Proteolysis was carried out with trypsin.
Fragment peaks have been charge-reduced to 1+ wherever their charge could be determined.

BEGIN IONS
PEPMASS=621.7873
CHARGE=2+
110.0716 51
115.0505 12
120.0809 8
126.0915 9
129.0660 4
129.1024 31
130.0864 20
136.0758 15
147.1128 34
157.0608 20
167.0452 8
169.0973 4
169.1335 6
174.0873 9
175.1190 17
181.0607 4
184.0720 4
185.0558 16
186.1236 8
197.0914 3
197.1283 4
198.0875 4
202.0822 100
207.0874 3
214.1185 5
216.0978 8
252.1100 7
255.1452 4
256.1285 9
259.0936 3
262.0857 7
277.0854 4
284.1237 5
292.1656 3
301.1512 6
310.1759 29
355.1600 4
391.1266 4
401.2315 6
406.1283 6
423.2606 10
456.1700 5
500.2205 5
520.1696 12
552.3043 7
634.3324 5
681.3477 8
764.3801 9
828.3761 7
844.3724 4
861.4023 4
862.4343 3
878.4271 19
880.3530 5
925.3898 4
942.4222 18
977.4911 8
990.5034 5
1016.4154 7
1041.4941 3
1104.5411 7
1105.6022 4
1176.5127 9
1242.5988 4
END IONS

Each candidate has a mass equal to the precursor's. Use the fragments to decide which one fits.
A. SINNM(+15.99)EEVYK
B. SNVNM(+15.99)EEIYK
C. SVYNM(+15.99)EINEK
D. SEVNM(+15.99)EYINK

Which one? B, SNVNM(+15.99)EEIYK. Matching the b and y ions to the spectrum gives 2 for A, 10 for B, 1 for C and 1 for D.

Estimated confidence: confident
Marked peaks: 129.1024 [y1-H2O], 130.0864 [y1-NH3], 136.0758 [immonium Y], 147.1128 [y1], 174.0873 [a2], 184.0720 [b2-H2O], 185.0558 [b2-NH3], 186.1236 [int. NV-CO], 202.0822 [b2], 214.1185 [int. NV], 259.0936 [int. EE], 262.0857 [int. NM(+15.99)], 277.0854 [int. M(+15.99)E], 284.1237 [b3-NH3], 292.1656 [y2-H2O], 301.1512 [b3], 310.1759 [y2], 391.1266 [int. NM(+15.99)E], 406.1283 [int. M(+15.99)EE], 423.2606 [y3], 520.1696 [int. NM(+15.99)EE], 552.3043 [y4], 681.3477 [y5], 764.3801 [y6-CH4SO], 828.3761 [y6], 878.4271 [y7-CH4SO], 925.3898 [y7-NH3], 942.4222 [y7], 977.4911 [y8-CH4SO], 1041.4941 [y8]